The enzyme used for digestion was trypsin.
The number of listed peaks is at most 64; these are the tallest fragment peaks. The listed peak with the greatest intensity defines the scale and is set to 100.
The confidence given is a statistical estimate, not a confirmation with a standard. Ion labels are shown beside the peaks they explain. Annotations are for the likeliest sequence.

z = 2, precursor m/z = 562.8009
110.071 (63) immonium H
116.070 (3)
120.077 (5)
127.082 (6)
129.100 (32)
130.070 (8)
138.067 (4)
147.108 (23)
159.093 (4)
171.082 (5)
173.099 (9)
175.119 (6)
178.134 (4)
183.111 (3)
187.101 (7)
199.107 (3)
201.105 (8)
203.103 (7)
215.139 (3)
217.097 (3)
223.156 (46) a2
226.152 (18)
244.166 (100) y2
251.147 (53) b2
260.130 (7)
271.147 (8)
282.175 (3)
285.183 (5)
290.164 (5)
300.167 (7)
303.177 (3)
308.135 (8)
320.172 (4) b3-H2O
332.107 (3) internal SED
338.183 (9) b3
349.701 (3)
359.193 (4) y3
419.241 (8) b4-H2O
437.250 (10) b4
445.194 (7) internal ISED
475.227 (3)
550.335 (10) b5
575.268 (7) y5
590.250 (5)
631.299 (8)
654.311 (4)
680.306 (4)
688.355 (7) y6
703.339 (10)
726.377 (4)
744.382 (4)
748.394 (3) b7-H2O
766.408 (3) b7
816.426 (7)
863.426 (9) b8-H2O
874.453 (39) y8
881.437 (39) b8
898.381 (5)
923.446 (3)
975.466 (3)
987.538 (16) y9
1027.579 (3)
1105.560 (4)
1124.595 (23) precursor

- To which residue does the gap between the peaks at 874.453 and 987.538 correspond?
  The gap equals 113.085 and corresponds to leucine or isoleucine (L/I), which has a residue mass of 113.084.

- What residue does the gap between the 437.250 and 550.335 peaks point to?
  Between the peaks lies a gap of 113.085, matching leucine or isoleucine (L/I), for which the residue mass is 113.084.

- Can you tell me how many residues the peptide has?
  A total of 10 residues.

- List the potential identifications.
  HLSVISEDPK 99%

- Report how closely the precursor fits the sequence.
  The calculated value is m/z 562.8009, and the resulting error is -0.1 ppm.